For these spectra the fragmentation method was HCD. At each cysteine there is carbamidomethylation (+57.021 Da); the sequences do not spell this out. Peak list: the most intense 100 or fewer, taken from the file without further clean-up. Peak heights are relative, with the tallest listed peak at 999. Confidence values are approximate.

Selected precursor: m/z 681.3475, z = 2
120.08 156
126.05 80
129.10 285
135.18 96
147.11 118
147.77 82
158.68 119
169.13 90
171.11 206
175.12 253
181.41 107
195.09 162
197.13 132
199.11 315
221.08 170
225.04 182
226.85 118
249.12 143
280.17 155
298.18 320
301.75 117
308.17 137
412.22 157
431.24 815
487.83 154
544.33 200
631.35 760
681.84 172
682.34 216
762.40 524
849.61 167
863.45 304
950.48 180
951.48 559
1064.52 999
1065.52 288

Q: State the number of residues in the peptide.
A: It has 13 residues.

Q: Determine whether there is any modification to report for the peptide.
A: No reportable modification.

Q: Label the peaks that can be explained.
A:
| m/z | ion |
|---|---|
| 169.13 | int(PV-CO) |
| 171.11 | a2 |
| 175.12 | y1 |
| 197.13 | int(PV) |
| 199.11 | b2 |
| 280.17 | b3-H2O |
| 298.18 | b3 |
| 412.22 | b4 |
| 431.24 | y4 |
| 544.33 | y5 |
| 631.35 | y6 |
| 762.40 | y7 |
| 863.45 | y8 |
| 950.48 | y9 |
| 1064.52 | y10 |
| 1065.52 | y10 13C |

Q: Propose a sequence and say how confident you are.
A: TPVNSTMSIGQAR (0.99)